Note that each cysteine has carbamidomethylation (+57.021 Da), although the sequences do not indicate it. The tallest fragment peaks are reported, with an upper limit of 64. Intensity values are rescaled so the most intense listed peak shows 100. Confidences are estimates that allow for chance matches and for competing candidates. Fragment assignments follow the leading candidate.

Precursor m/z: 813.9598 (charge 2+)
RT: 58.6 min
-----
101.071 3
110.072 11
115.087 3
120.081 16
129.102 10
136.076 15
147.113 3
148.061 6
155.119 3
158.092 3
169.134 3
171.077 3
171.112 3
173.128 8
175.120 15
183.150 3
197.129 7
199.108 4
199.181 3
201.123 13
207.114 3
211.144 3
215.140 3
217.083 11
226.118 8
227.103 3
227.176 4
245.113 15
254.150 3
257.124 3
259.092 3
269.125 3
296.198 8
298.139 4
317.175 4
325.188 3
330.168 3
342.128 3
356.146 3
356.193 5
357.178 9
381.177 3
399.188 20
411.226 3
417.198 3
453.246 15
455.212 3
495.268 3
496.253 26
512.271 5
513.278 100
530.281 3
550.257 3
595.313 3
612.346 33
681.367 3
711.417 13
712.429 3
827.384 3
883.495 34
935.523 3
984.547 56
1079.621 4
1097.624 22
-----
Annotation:
- 175.12: y1 +R
- 513.28: y5
- 612.35: y6 +V
- 711.42: y7 +V
- 883.50: y9 +AT
- 984.55: y10 +T
- 1097.62: y11 +L
- 217.08: b2 +TD
- 330.17: b3 +L
- 417.20: b4 +S
- 530.28: b5 +L
- 158.09: y1-NH3
- 495.27: y5-H2O
- 496.25: y5-NH3
- 595.31: y6-NH3
- 1079.62: y11-H2O
- 399.19: b4-H2O
- 512.27: b5-H2O
- 169.13: internal-VP-CO
- 173.13: internal-LS-CO
- 197.13: internal-VP
- 199.18: internal-LL-CO
- 201.12: internal-LS
- 215.14: internal-LT
- 227.18: internal-LL
- 296.20: internal-VVP
Likeliest peptide: TDLSLLTATVVPPSGR (confidence 0.99)
Mods: none | Molecular formula: C71H123N19O24 | Explained intensity: 68% | Protein's organism: Mus musculus | Neutral mass: 1625.905 Da | Termini: one end was not made by the enzyme | Order not shown by the fragments: T1-D2, A8-T9, P12-G15

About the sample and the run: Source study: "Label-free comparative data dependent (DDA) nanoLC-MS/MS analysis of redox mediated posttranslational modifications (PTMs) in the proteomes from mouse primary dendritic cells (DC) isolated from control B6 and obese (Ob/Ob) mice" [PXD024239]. Species sampled: Mus musculus. Digestion was done with trypsin. What were the spectra measured on? Q Exactive HF.